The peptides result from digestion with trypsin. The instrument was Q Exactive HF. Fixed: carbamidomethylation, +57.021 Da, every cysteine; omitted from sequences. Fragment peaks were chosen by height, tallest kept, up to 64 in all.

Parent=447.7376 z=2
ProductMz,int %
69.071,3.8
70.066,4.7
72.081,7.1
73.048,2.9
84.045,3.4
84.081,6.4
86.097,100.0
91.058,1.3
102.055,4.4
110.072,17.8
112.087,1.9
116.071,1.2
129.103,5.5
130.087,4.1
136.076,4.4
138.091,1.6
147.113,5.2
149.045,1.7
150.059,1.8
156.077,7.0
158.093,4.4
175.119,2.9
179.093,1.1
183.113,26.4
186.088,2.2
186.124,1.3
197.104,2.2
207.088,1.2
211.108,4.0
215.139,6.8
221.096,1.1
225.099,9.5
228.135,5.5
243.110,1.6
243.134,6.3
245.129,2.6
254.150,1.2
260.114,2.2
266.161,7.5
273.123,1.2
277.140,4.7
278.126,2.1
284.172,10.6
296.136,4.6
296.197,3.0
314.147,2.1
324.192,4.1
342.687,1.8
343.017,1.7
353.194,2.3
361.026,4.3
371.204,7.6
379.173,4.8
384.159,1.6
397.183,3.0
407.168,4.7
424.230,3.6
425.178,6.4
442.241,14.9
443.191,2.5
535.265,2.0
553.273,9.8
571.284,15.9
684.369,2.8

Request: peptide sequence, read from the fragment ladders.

From precursor m/z 447.7376 and charge 2+, the neutral mass comes to 893.461 Da.

The y-ion series, read from the C-terminus, with a start of 19.018 (water plus a proton):
y1 147.113: +128.095 = K
y2 284.172: +137.059 = H
y3 371.204: +87.032 = S
y4 442.241: +71.037 = A
y5 571.284: +129.043 = E
y6 684.369: +113.085 = L/I
From the final y ion to the whole peptide (MH+): 210.10 = residues left unassigned

Starting from a proton (1.007), the b series reads from the N-terminus:
b 211.108: +210.101 = residues left unassigned
b 324.192: +113.084 = L/I

So far the sequence reads [210.101]LEASHK, with masses in place of the unread parts. Mass does not tell L from I, so L stands for either.

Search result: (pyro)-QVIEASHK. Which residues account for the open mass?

(pyro)-QV weighs 210.100, for the gap of 210.101.
The whole peptide comes to 893.461 Da, against 893.461 measured.

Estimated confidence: 99%
What each peak is:
  72.081 V immonium
  84.045 a_1
  84.081 K-NH3 immonium
  86.097 L/I immonium
  102.055 E immonium
  110.072 H immonium
  129.103 y_1-H2O
  130.087 y_1-NH3
  147.113 y_1
  183.113 a_2
  197.104 int(SH-CO)
  207.088 int(SH-H2O)
  211.108 b_2
  215.139 int(IE-CO)
  225.099 int(SH)
  243.134 int(IE)
  266.161 y_2-H2O
  277.140 y_5-H2O(2+)
  278.126 int(ASH-H2O)
  284.172 y_2
  296.136 int(ASH)
  296.197 a_3
  324.192 b_3
  342.687 y_6(2+)
  353.194 y_3-H2O
  371.204 y_3
  424.230 y_4-H2O
  425.178 int(EASH)
  442.241 y_4
  553.273 y_5-H2O
  571.284 y_5
  684.369 y_6